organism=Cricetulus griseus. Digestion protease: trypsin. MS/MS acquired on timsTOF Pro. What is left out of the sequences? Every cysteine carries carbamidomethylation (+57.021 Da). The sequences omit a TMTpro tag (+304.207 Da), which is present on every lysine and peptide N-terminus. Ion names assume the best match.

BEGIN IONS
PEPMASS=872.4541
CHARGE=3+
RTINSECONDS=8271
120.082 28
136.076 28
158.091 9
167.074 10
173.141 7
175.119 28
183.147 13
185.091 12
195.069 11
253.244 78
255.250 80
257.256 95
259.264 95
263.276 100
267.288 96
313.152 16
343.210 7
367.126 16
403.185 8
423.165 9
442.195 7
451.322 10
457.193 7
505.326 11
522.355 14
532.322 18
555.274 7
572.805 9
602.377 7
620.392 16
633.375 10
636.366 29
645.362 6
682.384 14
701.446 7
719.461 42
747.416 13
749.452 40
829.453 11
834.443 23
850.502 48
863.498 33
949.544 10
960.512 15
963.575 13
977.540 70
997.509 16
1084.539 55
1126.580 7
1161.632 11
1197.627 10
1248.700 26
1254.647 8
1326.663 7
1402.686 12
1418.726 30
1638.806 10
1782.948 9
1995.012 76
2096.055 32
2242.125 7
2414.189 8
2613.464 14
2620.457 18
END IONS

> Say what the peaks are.
120.082 = imm F | 136.076 = imm Y | 158.091 = y1-NH3+ | 175.119 = y1+ | 313.152 = internal PSQ | 442.195 = internal PSQE | 505.326 = b2+ | 532.322 = y4+ | 555.274 = internal PSQEI | 633.375 = y5+ | 636.366 = b3+ | 747.416 = y6+ | 749.452 = b4+ | 834.443 = y7+ | 863.498 = b5+ | 949.544 = a6+ | 960.512 = b6-NH3+ | 977.540 = b6+ | 997.509 = y8+ | 1084.539 = y9+ | 1161.632 = b8+ | 1197.627 = y10+ | 1326.663 = y11+ | 1418.726 = b10+ | 1638.806 = y14+

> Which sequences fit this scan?
ISMINNPSQEISYSNTPIFR
Reliability: almost certain, 99%

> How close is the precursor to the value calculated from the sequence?
From the calculated m/z, 872.4535, an error of +0.7 ppm follows.

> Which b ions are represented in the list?
b2, b3, b4, b5, b6, b8 and b10.